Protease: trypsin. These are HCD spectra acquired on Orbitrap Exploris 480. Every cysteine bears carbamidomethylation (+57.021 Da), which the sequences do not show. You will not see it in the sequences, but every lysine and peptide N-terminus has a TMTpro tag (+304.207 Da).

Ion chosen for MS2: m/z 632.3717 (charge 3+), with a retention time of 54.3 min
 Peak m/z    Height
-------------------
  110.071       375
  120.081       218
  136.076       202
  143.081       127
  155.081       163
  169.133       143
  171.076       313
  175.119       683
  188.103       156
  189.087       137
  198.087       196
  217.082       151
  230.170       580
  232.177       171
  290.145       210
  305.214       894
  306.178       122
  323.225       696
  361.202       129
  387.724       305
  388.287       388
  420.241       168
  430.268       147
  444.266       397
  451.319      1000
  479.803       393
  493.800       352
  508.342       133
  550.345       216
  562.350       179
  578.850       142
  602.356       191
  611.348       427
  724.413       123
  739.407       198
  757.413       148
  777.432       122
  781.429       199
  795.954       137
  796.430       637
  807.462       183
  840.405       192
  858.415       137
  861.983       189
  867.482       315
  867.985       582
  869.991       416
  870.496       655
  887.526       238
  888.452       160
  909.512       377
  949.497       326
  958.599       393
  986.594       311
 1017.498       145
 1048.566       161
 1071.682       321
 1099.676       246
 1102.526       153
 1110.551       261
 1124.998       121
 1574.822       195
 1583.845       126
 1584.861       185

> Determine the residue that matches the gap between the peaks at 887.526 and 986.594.
Peak-to-peak difference 99.068; matches valine (V), residue mass 99.068.

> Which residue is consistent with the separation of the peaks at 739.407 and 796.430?
It works out to 57.023, which fits glycine (G) (residue mass 57.021).

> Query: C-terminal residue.
K, lysine.

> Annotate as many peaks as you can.
y1: 451.319
whole tag: 305.214
b5-NH3: 870.496
y4: 796.430
y2: 611.348
b5++: 444.266
a6: 958.599
y5: 909.512
b6++: 493.800
a7: 1071.682
b6: 986.594
b4++: 387.724
b7: 1099.676
b5: 887.526
b7++: 550.345
y3: 739.407
b4-NH3: 757.413
b8++: 578.850
y2++: 306.178

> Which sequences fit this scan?
RPSEIVIGQCK
Estimated confidence: 99%

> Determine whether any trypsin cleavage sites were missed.
None.

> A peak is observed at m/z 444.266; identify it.
The peak at m/z 444.266 is the ion b5++, which here means the first 5 residues (RPSEI), charge 2+.

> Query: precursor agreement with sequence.
That is an error of -1.2 ppm, since the calculated m/z is 632.3725.